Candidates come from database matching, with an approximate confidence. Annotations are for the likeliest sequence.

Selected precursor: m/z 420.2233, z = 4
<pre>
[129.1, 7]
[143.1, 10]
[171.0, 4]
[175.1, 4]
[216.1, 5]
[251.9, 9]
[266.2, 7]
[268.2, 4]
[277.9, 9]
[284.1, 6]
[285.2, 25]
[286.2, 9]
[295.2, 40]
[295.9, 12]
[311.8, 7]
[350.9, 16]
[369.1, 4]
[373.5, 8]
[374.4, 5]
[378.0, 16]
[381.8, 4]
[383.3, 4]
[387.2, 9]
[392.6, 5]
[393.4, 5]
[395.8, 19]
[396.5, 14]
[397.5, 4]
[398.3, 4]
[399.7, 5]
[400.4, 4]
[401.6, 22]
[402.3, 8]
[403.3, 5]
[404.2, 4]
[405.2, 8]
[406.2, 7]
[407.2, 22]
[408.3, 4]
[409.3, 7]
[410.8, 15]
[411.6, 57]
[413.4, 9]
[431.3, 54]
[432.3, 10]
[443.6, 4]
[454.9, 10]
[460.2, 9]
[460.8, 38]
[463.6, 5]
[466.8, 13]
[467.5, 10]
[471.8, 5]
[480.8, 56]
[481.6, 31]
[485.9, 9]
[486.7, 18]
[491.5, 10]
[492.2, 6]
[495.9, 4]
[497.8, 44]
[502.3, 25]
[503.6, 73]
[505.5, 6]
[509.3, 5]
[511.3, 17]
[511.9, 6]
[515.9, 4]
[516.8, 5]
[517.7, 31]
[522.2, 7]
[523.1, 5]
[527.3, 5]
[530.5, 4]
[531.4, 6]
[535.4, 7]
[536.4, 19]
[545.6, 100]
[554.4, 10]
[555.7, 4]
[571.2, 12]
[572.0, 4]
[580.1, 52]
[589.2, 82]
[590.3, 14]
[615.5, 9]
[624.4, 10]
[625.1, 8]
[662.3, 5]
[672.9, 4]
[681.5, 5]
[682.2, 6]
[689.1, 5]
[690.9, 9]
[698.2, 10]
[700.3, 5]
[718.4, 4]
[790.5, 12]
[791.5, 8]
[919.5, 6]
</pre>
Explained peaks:
y2 +HK: 284.1
y4 +AF: 502.3
y4 2+: 251.9
y5 +S: 589.2
y5 2+: 295.2
y6 +E: 718.4
y7 2+ +V: 409.3
y12 3+: 460.8
y13 3+ +K: 503.6
b9 2+: 480.8
b10 2+ +E: 545.6
b12 2+ +SA: 624.4
b13 2+ +F: 698.2
y5-H2O: 571.2
y6-H2O: 700.3
b10-H2O 2+: 536.4
b12-H2O 2+: 615.5
y3 or b8 2+: 431.3
y5 iso1: 590.3
Best match: GLKYREGGVESAFHK 99%
PTMs: none | Precursor mass error: +0.4 ppm | Bonds covered: 8 of 14 | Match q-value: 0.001 | Source protein: Macrophage-capping protein (Capg, Q99LB4) | Location: 113-127 | Protein's organism: Mus musculus | Measured neutral mass: 1676.864 Da | Order taken from the database: G1-L2, Y4-G8, H14-K15

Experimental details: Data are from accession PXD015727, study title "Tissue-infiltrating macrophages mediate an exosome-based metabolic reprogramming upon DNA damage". Source organism: Mus musculus. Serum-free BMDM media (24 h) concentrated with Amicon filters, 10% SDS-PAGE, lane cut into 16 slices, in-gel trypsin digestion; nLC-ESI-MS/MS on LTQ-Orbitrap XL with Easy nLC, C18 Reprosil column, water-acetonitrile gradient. Experimental condition: run type: fraction series; material: bone marrow-derived macrophage conditioned medium; medium: serum-free medium; time: 24 hours culture; extract: SDS-PAGE gel slices, in-gel trypsin digest. Proteolysis was carried out with trypsin. Fragment m/z values are accurate only to about 0.5.